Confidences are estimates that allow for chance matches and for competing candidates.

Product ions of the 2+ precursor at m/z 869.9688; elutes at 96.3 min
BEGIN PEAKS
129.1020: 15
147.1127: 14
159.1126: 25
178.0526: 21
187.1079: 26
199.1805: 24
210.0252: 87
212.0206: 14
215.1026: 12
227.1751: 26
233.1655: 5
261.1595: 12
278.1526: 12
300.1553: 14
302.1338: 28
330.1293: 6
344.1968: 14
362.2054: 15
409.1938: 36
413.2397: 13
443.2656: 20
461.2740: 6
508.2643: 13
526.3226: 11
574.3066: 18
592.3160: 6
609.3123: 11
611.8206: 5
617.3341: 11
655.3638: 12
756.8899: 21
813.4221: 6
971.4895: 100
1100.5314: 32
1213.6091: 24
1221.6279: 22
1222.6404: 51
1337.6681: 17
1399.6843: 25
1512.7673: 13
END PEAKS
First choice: LLLGELEPQEGEQRK
ID confidence: near certain
Theoretical neutral mass: 1737.9261 Da | Error: -1.8 ppm | Share of listed intensity explained: 41% | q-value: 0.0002 | Precursor neutral mass: 1737.923 Da
Interpreted peaks: 129.1020 y1-18, 147.1127 y1, 199.1805 a2, 227.1751 b2, 300.1553 internal LGE, 413.2397 internal LLGE, 526.3226 b5, 617.3341 y5, 756.8899 y13(2+), 813.4221 y14(2+), 971.4895 y8, 1100.5314 y9, 1213.6091 y10, 1399.6843 y12, 1512.7673 y13

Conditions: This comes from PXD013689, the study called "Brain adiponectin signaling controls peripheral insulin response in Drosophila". Species: Drosophila melanogaster. Sample details: material: whole larvae lysate; extract: anti-Myc immunoprecipitation. Proteins were subjected to digestion with trypsin. The spectra were recorded on Q Exactive.